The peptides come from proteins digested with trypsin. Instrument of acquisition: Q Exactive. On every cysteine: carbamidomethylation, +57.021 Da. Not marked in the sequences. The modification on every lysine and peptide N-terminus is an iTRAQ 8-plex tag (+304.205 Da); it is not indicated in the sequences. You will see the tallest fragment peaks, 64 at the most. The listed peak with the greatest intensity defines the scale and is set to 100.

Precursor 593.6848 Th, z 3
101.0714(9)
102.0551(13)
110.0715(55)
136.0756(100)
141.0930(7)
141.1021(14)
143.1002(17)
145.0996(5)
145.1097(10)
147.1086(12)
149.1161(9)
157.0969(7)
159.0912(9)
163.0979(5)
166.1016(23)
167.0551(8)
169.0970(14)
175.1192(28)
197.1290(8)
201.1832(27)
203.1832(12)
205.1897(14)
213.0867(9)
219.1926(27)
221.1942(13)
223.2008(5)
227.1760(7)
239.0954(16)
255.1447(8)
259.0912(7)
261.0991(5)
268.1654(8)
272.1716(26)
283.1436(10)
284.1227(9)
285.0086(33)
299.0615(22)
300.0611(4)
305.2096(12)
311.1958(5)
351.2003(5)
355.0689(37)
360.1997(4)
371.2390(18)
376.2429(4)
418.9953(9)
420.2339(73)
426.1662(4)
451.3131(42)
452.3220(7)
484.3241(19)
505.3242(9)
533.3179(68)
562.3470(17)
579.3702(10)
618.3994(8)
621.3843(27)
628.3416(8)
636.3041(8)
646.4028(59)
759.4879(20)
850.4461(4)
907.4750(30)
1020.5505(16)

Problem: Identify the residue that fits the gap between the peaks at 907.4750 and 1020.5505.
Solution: The residue mass of leucine or isoleucine (L/I) is 113.0841, which matches the gap of 113.0755.

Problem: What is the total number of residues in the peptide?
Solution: The peptide has 13 residues.

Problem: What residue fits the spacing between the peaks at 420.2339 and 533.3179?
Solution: Taking the difference yields 113.0840, in agreement with leucine or isoleucine (L/I), residue mass 113.0841.

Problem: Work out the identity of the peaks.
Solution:
  175.12 y1+ +R
  272.17 y2+ +P
  371.24 y3+ +V
  484.32 y4+ +I
  621.38 y5+ +H
  311.20 y5++
  850.45 y7+ +ND
  907.48 y8+ +G
  1020.55 y9+ +L
  420.23 b1+ +D
  533.32 b2+ +I
  646.40 b3+ +L
  759.49 b4+ +L
  255.14 y2-NH3+
  360.20 y6-NH3++
  505.32 a2+
  197.13 internal VP
  227.18 internal IL
  110.07 immonium H
  305.21 whole tag

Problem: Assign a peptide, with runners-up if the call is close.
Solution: DILLLGNDHIVPR
Estimated probability: 99%
Other candidates: none

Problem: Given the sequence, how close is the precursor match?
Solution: The calculated m/z equals 593.6859; accordingly, the error equals -1.8 ppm.